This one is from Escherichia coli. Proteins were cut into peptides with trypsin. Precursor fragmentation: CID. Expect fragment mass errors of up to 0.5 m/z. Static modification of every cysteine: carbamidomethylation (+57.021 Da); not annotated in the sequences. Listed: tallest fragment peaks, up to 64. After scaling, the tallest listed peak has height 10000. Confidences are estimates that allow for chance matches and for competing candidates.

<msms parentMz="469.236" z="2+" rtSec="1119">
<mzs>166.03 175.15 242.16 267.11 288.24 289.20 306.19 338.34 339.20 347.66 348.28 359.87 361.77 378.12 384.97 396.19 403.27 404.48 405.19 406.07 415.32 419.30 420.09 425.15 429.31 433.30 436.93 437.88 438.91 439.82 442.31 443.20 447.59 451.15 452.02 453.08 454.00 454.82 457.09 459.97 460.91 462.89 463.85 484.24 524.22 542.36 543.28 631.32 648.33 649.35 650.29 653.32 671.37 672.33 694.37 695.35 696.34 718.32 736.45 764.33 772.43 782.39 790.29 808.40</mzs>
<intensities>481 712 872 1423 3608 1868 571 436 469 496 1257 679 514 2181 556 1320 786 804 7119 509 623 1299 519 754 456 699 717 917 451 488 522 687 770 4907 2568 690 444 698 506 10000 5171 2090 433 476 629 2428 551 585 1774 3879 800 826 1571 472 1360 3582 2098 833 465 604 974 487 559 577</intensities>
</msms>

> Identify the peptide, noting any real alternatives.
IKNSVETM(ox)
Conf.: confident
Also possible: none

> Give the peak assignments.
y1 at 166.03, y2 at 267.11, y3 at 396.19, y6 at 696.34, b2 at 242.16, b4 at 443.20, b5 at 542.36, b6 at 671.37, b7 at 772.43, y3-H2O at 378.12, b3-NH3 at 339.20, b6-H2O at 653.32, a4 at 415.32, p-H2O^2 at 459.97, b5 13C at 543.28, b6 13C at 672.33

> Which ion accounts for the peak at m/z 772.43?
m/z 772.43 is labelled b7, which refers to the first 7 residues (IKNSVET), charge 1+.

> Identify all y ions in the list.
y1, y2, y3 and y6.

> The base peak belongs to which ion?
m/z 459.97, ion p-H2O^2, the whole peptide after loss of water.